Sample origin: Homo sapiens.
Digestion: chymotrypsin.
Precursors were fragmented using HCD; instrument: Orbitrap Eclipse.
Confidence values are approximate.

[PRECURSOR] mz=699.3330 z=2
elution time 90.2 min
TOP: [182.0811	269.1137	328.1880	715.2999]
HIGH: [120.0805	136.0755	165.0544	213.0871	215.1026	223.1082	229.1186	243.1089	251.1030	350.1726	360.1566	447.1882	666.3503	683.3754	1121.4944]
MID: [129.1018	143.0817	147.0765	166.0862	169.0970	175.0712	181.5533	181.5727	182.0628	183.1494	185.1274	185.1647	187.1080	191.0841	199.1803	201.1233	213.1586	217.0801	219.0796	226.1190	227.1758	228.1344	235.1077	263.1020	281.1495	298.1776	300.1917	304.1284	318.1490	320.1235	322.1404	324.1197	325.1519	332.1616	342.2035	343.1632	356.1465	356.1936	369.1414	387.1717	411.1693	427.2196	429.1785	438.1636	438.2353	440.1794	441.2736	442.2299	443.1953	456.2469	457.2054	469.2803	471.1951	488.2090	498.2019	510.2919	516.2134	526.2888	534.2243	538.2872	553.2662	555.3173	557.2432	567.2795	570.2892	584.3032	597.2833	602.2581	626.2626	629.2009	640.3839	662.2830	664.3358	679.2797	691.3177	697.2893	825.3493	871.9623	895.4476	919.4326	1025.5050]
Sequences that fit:
* VDILNQPDFSSY (99%)
Modifications: none
Calculated monoisotopic mass: 1396.6511 Da
Share of listed intensity explained: 63%
Backbone bonds with an ion: 9 of 11
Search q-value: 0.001
Protein match: Medium-chain acyl-CoA ligase ACSF2, mitochondrial (ACSF2, Q96CM8)
Protein positions: 361-372
Observed mass: 1396.651 Da
Assignments: Imm-F 120.08 | Imm-Y 136.08 | int. SS-CO 147.08 | int. SS 175.07 | y1 182.08 | a2 187.11 | int. IL-CO 199.18 | int. DI-CO 201.12 | int. PD 213.09 | b2 215.10 | int. QP 226.12 | int. IL 227.18 | int. LN 228.13 | int. DI 229.12 | int. FS 235.11 | int. NQ 243.11 | y2-H2O 251.10 | int. DF 263.10 | y2 269.11 | a3 300.19 | int. FSS-H2O 304.13 | int. FSS 322.14 | b3 328.19 | int. DIL 342.20 | y3 356.15 | int. LNQ 356.19 | int. PDF 360.16 | b4 441.27 | int. PDFS 447.19 | int. DILN 456.25 | int. ILNQ 469.28 | int. PDFSS 534.22 | b5-NH3 538.29 | b5 555.32 | b6-NH3 666.35 | b6 683.38 | y6-H2O 697.29 | y6 715.30 | y7-H2O 825.35 | b8 895.45 | b9-NH3 1025.51